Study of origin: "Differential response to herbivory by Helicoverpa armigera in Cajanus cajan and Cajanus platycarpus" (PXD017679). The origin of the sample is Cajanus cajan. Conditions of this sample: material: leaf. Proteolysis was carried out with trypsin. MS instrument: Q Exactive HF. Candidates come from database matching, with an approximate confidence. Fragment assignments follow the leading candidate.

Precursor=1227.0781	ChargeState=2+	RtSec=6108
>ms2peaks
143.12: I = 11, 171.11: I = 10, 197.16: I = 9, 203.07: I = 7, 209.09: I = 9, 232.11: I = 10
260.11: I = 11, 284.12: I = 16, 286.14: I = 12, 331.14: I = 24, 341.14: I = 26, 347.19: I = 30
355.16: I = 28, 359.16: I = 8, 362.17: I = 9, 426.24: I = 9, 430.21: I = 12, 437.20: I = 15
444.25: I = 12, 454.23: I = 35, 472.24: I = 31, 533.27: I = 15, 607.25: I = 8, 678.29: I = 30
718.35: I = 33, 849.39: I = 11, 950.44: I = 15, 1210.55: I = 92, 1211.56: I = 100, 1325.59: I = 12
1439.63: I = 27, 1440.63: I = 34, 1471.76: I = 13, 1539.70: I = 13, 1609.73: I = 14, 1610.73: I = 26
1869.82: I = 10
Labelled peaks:
ion	m/z
a2	143.12
b2	171.11
int(DS)	203.07
int(C(cam)V-CO)	232.11
int(C(cam)V)	260.11
b3	286.14
int(C(cam)VA)	331.14
y3	347.19
b4-H2O	355.16
int(PYT)	362.17
int(C(cam)VAV)	430.21
a5	444.25
b5-H2O	454.23
b5	472.24
y4	533.27
int(PYTMN)	607.25
int(PYTMNA)	678.29
y6	718.35
y7	849.39
y8	950.44
y10	1210.55
y10 13C	1211.56
y11	1325.59
y12	1439.63
y12 13C	1440.63
y14	1609.73
y14 13C	1610.73
Ranking:
  GIDSVIC(cam)VAVNDPYTMNAWAEK | 99%
Calculated mass: 2452.1403 Da
Intensity explained: 84%
Bonds covered: 12 of 21
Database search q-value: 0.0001
Observed mass: 2452.142 Da
Residues the ladder does not order: G1-I2, S4-V5, I6-V8, A9-V10, P13-Y14, N17-A18, A20-K22